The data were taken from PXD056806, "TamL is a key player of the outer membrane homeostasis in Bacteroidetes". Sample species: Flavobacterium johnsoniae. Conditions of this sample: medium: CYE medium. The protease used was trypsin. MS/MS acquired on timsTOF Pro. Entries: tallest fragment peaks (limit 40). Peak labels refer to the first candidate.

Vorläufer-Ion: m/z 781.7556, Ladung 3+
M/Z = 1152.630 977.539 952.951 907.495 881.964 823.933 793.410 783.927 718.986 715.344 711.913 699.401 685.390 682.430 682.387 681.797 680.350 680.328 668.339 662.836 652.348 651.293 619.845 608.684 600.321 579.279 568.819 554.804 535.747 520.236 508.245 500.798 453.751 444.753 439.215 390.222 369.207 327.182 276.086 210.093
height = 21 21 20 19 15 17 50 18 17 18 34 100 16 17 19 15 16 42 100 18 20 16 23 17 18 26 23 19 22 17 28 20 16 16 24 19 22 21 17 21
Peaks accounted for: y4 508.245, y5 +A 579.279, y6 +T 680.328, y7 +L 793.410, y8 2+ +I 453.751, y9 +A 977.539, b6 699.401, b10 1152.630, y8-H2O 2+ 444.753, b7-NH3 2+ 390.222, b8-NH3 907.495
Likeliest peptide: NKIELTPQIDVDAILTAMTEK
Certainty: 90%
Chemical formula: C102H175N25O35S | Calculated mass: 2342.2403 Da | Matched intensity: 36% | Observed mass: 2342.245 Da | Residues whose order the peaks leave open: N1-T6, P7-D10, V11-D12, M18-K21